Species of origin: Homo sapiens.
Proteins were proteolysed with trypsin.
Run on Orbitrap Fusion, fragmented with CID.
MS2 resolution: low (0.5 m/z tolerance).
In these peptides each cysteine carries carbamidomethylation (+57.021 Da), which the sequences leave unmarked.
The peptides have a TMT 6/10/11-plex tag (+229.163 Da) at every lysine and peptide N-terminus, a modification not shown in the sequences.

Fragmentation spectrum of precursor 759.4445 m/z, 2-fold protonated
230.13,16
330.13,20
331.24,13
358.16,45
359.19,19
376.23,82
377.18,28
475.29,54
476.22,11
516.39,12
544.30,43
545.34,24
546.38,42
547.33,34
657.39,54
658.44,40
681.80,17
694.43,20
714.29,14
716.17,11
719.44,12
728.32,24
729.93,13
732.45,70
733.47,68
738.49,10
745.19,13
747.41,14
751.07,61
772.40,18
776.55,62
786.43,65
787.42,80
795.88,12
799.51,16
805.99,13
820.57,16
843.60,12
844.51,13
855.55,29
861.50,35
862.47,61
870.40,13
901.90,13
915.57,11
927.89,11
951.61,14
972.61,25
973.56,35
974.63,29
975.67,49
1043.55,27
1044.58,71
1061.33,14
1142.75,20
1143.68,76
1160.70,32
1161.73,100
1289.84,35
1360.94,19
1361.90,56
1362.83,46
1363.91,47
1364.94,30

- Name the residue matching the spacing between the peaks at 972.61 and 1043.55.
  With a residue mass of 71.04, alanine (A) matches the gap of 70.94.

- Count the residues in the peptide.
  Number of residues: 8.

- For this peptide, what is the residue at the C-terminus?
  Lysine [K].

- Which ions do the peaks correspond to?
  y1 376.23; y2 475.29; y3 546.38; y4 732.45; y5 861.50; y7 1160.70; b1 358.16; b2 544.30; b3 657.39; b4 786.43; b5 972.61; b6 1043.55; y5-17 844.51; a1 330.13; a2 516.39; y1+i 377.18; y2+i 476.22

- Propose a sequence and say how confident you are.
  QWLEWAVK
Confidence in the match: 0.99
Other possibilities: none found